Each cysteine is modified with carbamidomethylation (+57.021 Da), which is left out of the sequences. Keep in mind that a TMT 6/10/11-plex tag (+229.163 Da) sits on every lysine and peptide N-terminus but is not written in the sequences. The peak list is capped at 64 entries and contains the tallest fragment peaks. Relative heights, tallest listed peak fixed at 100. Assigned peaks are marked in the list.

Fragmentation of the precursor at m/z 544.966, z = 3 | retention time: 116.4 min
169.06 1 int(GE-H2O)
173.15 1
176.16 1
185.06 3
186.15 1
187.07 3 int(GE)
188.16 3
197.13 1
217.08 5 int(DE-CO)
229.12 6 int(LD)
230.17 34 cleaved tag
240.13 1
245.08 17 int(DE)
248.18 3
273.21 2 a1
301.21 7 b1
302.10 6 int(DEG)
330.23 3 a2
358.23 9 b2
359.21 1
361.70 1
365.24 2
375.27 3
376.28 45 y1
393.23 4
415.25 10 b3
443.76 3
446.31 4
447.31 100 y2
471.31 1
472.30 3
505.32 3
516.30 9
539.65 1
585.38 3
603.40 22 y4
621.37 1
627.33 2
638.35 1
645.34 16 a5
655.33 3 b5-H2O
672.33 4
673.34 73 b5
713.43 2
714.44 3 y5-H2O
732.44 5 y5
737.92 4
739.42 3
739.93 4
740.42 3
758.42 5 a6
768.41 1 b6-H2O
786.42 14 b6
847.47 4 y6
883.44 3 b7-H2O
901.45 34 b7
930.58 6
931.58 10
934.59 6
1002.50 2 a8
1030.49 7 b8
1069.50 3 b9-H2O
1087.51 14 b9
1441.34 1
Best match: AGGEELDEGVAK
ID confidence: 0.99
PTMs: only the fixed ones
Theoretical neutral mass: 1631.8772 Da
From protein: Leucine-rich repeat flightless-interacting protein 1 (LRRFIP1, Q32MZ4)
Protein positions: 691-702
Organism: Homo sapiens
Neutral mass: 1631.876 Da
Stretches of unproven order: none

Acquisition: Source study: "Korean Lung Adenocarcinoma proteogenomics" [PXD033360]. Species of origin: Homo sapiens. Proteolysis: trypsin. The instrument in this experiment was Q Exactive; ions were fragmented by HCD.